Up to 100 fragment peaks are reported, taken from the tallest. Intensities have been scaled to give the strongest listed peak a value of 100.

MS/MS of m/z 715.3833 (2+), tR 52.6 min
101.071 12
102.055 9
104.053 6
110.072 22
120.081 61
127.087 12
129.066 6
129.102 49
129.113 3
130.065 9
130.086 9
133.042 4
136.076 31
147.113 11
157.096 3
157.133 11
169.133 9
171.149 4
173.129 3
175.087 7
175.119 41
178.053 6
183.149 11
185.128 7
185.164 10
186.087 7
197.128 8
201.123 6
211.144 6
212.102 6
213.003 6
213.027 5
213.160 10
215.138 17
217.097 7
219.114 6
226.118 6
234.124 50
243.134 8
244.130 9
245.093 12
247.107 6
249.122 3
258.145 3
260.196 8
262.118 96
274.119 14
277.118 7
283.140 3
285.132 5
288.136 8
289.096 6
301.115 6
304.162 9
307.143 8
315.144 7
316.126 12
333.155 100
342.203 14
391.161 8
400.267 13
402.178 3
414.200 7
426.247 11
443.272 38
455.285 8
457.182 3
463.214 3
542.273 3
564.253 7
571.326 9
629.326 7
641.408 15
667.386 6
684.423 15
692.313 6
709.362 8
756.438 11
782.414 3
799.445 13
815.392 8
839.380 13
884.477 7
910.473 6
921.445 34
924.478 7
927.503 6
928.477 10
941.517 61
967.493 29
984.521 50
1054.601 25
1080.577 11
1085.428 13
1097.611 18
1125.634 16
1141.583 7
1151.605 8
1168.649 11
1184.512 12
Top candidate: NFAIGQDIQPK[Carbamyl]R 90%
Elemental formula: C62H100N20O19 | Intensity explained: 49% | Bonds covered: 9 of 11 | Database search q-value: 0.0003 | Protein: 60S ribosomal protein L7a (DPMN_156138, A0A9D4J7A4) | Residues: 38-49 | Species: Dreissena polymorpha | Observed mass: 1428.752 Da | Order not fixed by the main ion series: N1-F2, P10-K11
Annotation: {"101.071": "imm(Q)", "120.081": "imm(F)", "129.113": "imm(R)", "157.133": "internal AI-CO", "175.119": "y1", "185.128": "internal AI", "186.087": "internal GQ", "219.114": "internal FA", "226.118": "internal QP", "234.124": "a2", "245.093": "b2-NH3", "262.118": "b2", "301.115": "internal GQD", "315.144": "b3-H2O", "316.126": "b3-NH3", "333.155": "b3", "414.200": "internal IGQD", "426.247": "y3-NH3", "443.272": "y3", "571.326": "y4", "667.386": "y5-NH3", "684.423": "y5", "782.414": "y6-NH3", "799.445": "y6", "910.473": "y7-NH3", "927.503": "y7", "967.493": "y8-NH3", "984.521": "y8", "1080.577": "y9-NH3", "1097.611": "y9", "1151.605": "y10-NH3", "1168.649": "y10"}

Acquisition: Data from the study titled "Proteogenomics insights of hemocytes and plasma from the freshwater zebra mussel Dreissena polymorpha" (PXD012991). Sample from Dreissena polymorpha. The protein sample was treated with trypsin for digestion. Acquisition instrument: Q Exactive.